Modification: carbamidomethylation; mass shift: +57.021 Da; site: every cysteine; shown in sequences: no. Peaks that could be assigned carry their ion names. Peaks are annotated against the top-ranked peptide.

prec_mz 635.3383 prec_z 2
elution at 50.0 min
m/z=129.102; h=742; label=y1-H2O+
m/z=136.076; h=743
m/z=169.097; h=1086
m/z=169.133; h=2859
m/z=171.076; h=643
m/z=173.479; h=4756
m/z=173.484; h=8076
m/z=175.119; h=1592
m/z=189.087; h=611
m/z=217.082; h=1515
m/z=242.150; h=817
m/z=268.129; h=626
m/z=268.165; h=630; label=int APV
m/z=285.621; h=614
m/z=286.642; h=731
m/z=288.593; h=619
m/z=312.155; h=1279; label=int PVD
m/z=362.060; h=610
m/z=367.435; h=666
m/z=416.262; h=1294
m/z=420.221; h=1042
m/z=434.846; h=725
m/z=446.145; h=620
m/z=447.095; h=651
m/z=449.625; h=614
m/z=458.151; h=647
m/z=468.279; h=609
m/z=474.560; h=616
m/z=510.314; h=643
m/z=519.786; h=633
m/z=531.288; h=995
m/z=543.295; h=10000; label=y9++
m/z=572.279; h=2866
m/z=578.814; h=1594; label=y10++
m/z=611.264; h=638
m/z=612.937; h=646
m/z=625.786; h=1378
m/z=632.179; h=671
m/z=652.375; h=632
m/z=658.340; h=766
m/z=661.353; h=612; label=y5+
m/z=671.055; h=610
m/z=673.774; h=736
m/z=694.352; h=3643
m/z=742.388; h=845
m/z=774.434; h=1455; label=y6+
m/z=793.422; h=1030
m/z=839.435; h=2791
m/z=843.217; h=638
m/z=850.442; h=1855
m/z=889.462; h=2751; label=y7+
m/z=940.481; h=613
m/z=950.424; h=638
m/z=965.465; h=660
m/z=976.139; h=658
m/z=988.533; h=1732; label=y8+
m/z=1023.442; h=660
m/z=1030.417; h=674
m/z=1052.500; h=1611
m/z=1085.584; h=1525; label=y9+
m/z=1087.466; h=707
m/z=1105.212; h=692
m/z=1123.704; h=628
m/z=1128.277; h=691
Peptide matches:
* (ac)-AAPVDLEEQKK	99%
PTMs: acetylation on the N-terminus; Bonds covered: 6 of 10; Organism: Chlamydomonas reinhardtii; Measured neutral mass: 1268.662 Da
Another precursor seems to contribute: TDSDGVYDAVAR, 2+, precursor 634.79. Ions: y1+ at 175.12; b2+ at 217.08; y4+ at 416.26; y5+ at 531.29; y6+ at 694.35; y7+ at 793.42; y8+ at 850.44; y9+ at 965.47; y10+ at 1052.50

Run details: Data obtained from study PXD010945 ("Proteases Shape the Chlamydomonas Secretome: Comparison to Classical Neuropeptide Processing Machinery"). Derived from Chlamydomonas reinhardtii. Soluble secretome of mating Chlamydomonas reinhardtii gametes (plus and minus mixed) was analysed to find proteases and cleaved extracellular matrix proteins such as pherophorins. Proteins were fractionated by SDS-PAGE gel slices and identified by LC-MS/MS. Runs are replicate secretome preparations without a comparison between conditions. Recorded for this sample: material: soluble secretome of mating gametes; extract: SDS-PAGE gel slice, tryptic digest. enzyme=trypsin. Acquisition: HCD on Orbitrap Fusion.